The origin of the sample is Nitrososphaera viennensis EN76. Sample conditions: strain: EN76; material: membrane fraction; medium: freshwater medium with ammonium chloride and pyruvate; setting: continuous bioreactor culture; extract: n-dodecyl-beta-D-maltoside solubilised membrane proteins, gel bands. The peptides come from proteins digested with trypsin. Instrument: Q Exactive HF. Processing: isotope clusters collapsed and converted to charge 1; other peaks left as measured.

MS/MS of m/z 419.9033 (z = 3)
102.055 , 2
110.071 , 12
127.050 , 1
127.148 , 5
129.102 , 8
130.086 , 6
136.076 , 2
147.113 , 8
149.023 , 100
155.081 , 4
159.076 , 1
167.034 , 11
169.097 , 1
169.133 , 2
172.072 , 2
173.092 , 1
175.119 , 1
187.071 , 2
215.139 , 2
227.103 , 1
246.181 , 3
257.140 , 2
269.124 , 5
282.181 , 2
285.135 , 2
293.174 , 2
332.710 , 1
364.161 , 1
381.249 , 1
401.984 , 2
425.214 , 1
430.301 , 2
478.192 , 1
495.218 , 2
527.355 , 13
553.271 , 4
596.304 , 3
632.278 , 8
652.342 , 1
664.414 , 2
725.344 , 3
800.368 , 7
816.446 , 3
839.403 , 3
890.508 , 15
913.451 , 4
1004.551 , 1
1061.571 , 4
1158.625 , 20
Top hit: VPGNPEHPAIVK
Match confidence: 0.99
Close rivals: none in contention
Formula: C57H92N16O16; Theoretical neutral mass: 1256.6877 Da; Precursor mass error: +0.3 ppm; Cleavages seen: 9 of 11; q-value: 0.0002; Protein: Uncharacterized protein (NVIE_015760, A0A060HRJ9); Location: 105-116; Protein's organism: Nitrososphaera viennensis; Neutral mass: 1256.688 Da
Explained peaks: E immonium 102.06; H immonium 110.07; y1-H2O 129.10; y1-NH3 130.09; y1 147.11; a2 169.13; y2 246.18; internal-PGN 269.12; internal-PAI 282.18; y6²⁺ 332.71; internal-PEH 364.16; internal-PAIV 381.25; y4 430.30; internal-PGNPE 495.22; y5 527.36; internal-PGNPEH 632.28; y6 664.41; y8 890.51; y9 1004.55; y10 1061.57; y11 1158.63